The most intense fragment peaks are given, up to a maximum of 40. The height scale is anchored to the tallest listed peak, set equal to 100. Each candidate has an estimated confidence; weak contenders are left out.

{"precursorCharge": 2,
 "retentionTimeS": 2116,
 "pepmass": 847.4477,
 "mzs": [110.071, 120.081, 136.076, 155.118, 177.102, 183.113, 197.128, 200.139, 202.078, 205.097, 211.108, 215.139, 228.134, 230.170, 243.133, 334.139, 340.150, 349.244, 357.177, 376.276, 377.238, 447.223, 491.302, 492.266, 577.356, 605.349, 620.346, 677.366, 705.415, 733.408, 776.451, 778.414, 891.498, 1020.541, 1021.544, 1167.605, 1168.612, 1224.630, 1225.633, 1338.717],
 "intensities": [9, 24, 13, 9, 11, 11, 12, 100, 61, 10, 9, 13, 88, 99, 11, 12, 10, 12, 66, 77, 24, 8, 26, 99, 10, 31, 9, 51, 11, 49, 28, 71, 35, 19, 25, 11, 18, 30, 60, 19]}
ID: NIEIGFEITGEDK[TMT6plex]
P(correct): 99%
Close rivals: none found
Monoisotopic mass: 1692.8773 Da
Precursor mass error: +2.1 ppm
Backbone bonds with an ion: 11 of 12
Protein: Phosphoribosylamine--glycine ligase (purD, A0A411DLZ5)
Precursor neutral mass: 1692.881 Da
Explained peaks: imm F at 120.081 | int. GF-CO at 177.102 | int. IT-H2O at 197.128 | a2 at 200.139 | int. GF at 205.097 | b2-NH3 at 211.108 | int. IT at 215.139 | b2 at 228.134 | intact tag at 230.170 | int. IE at 243.133 | int. GFE at 334.139 | b3-NH3 at 340.150 | b3 at 357.177 | y1 at 376.276 | int. EIGF at 447.223 | y2 at 491.302 | y3 at 620.346 | y4 at 677.366 | y5 at 778.414 | y6 at 891.498 | y7 at 1020.541 | y8 at 1167.605 | y9 at 1224.630

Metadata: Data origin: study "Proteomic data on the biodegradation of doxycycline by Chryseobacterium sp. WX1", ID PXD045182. Taxonomy: Chryseobacterium sp. P567. Experimental condition: strain: WX1; material: cells; time: 24 h; medium: doxycycline degradation medium. Digestion protease: trypsin. The measurements used Orbitrap Exploris 480 as the mass spectrometer and HCD for fragmentation.